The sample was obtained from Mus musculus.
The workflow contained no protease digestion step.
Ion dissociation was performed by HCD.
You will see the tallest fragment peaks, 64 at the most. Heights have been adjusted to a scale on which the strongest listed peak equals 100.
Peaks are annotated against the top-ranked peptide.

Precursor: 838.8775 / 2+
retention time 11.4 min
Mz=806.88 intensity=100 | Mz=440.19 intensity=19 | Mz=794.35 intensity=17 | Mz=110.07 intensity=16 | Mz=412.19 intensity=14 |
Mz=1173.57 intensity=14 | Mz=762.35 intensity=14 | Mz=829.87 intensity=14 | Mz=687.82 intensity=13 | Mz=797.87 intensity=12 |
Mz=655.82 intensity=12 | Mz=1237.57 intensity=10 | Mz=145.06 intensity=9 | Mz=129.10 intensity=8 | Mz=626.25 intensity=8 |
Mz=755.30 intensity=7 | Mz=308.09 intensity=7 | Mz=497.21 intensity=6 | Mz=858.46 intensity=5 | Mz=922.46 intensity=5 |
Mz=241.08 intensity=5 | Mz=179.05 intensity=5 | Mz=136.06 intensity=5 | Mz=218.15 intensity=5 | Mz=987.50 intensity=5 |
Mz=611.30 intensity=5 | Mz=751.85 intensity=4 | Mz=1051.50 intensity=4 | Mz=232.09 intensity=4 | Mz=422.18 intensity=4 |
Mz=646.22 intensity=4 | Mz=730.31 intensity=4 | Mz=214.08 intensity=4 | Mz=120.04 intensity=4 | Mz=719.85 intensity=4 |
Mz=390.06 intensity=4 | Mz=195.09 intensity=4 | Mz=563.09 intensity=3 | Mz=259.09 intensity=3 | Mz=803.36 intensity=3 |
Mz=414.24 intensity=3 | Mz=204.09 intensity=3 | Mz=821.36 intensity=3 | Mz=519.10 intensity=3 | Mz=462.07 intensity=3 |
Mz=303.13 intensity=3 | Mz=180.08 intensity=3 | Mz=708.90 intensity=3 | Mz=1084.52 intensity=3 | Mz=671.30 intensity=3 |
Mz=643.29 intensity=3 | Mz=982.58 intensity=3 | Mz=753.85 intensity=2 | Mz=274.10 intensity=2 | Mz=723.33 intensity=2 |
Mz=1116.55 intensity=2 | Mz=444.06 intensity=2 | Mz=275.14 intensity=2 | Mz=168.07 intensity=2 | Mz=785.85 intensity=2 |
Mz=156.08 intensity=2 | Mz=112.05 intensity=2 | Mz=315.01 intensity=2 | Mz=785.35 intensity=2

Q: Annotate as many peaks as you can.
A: 110.07 [Imm-H] | 214.08 [b3-18] | 218.15 [y2] | 232.09 [b3] | 274.10 [EGS internal] | 275.14 [a4] | 303.13 [b4] | 412.19 [a5] | 422.18 [b5-18] | 440.19 [b5] | 497.21 [b6] | 626.25 [b7] | 655.82 [y12-64^2+] | 687.82 [y12^2+] | 719.85 [y14-64^2+] | 723.33 [y13^2+] | 730.31 [b14^2+] | 751.85 [y14^2+] | 755.30 [b8] | 785.35 [b15-18^2+] | 785.85 [b15-18^2+ iso1] | 794.35 [b15^2+] | 806.88 [prec-64^2+] | 829.87 [prec-18^2+] | 858.46 [y8-64] | 922.46 [y8] | 987.50 [y9-64] | 1051.50 [y9] | 1116.55 [y10-64] | 1173.57 [y11-64] | 1237.57 [y11]

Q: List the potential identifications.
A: SSGAHGEEGSARM[Oxidation]WKA
Chance of being right: 98%

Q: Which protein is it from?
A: Cytochrome c oxidase subunit 6A1, mitochondrial (Cox6a1, P43024), residues 27 to 42.

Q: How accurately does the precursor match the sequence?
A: The m/z should be 838.8759 in theory, so the error is +1.9 ppm.

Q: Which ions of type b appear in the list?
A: b3, b4, b5, b6, b7, b8, b14 and b15.

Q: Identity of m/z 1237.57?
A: Peak m/z 1237.57 -> y11: the last 11 residues (GEEGSARMWKA), charge 1+.